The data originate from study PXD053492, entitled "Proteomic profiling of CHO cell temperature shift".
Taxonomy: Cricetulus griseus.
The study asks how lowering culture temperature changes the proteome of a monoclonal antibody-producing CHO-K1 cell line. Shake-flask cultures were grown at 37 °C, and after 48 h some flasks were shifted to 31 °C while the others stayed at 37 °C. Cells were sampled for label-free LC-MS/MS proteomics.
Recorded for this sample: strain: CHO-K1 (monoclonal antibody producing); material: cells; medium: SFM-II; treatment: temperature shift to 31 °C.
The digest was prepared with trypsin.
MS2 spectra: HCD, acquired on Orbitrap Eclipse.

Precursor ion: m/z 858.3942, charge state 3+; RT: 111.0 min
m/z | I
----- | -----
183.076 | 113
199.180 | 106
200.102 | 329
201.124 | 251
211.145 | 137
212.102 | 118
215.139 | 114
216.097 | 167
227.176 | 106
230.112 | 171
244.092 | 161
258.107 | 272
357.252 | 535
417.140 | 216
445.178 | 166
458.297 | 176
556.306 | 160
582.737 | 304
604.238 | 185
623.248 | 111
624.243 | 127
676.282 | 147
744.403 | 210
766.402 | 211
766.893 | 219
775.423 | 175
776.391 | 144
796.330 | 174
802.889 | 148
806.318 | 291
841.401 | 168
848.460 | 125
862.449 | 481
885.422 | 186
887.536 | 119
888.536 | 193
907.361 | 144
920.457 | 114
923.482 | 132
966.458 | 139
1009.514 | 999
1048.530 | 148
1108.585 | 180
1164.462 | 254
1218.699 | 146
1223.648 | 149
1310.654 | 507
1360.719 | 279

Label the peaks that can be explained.
y3 (357.252), y4 (458.297), y7 (775.423), y8 (862.449), y9 (1009.514), y10 (1108.585), y12 (1310.654), b2 (200.102), b5 (604.238), b7 (806.318), b8 (907.361), b10 (1164.462), b2-17 (183.076), int PI (211.145), int TQ-18 (212.102), int TQ (230.112), int QE (258.107)

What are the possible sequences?
AQM(+15.99)QEAMTQEVSDVFSDTTTPIK (90%); else AQMQEAM(+15.99)TQEVSDVFSDTTTPIK (10%)

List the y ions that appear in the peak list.
y3, y4, y7, y8, y9, y10 and y12.

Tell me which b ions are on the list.
b2, b5, b7, b8 and b10.